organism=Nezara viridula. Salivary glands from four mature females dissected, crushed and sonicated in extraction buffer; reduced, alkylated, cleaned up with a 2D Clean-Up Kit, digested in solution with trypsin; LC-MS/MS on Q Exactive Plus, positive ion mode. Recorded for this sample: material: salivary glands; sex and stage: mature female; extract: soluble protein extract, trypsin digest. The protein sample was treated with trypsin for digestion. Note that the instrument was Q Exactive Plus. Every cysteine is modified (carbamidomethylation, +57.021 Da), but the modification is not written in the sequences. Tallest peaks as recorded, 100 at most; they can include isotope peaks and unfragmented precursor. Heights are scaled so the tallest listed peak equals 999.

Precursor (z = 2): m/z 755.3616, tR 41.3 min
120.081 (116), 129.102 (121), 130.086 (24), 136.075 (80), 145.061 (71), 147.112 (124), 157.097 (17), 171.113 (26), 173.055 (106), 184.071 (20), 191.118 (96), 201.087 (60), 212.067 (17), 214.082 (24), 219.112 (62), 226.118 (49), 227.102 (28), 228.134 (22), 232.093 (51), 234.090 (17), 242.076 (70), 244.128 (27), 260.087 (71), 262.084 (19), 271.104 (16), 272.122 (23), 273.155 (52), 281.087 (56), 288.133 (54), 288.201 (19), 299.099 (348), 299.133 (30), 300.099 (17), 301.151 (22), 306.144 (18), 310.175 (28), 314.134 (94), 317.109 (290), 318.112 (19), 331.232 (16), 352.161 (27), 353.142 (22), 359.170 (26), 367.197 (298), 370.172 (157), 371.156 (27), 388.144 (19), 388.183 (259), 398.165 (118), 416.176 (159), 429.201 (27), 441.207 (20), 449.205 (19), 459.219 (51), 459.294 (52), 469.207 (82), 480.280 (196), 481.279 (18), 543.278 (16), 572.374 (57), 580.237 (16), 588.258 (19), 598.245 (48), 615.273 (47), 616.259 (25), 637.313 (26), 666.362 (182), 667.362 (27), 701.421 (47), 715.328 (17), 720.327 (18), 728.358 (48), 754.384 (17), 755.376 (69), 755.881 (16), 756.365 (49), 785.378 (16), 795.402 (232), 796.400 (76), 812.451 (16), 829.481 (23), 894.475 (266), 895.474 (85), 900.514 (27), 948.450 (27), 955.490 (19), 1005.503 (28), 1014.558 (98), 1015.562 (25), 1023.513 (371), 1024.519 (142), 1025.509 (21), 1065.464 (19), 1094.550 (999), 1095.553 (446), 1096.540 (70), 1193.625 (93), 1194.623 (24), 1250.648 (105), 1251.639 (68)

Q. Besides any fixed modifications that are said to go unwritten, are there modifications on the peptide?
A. No, nothing to report.

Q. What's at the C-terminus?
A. Lysine [K].

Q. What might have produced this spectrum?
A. DGSGVAEVEWLGYK, almost certain, 99%

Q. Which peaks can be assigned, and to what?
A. 1094.550 y9, 1095.553 y9 M+1, 1023.513 y8, 299.099 b4-H2O, 367.197 y3, 317.109 b4, 894.475 y7, 388.183 a5, 795.402 y6, 480.280 y4, 666.362 y5, 416.176 b5, 1024.519 y8 M+1, 147.112 y1, 129.102 y1-H2O, 398.165 b5-H2O, 173.055 b2, 1250.648 y11, 1193.625 y10, 895.474 y7 M+1, 469.207 b6-H2O, 136.075 immonium Y, 796.400 y6 M+1, 260.087 b3, 145.061 a2, 242.076 b3-H2O, 201.087 internal AE, 232.093 a3, 226.118 internal SGV-H2O, 598.245 b7-H2O, 1005.503 y8-H2O, 310.175 y2, 667.362 y5 M+1, 244.128 internal SGV, 171.113 internal VA, 616.259 b7, 130.086 y1-NH3, 1194.623 y10 M+1, 228.134 internal GVA, 301.151 internal GSGV, 588.258 a7, 318.112 b4 M+1, 300.099 b4-H2O M+1, 157.097 internal GV, 715.328 b8

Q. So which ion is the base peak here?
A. The peak at m/z 1094.550 is assigned to y9, which represents the last 9 residues (AEVEWLGYK), charge 1+.

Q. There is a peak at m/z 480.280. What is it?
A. The peak at m/z 480.280 is assigned to y4, which represents the last 4 residues (LGYK), charge 1+.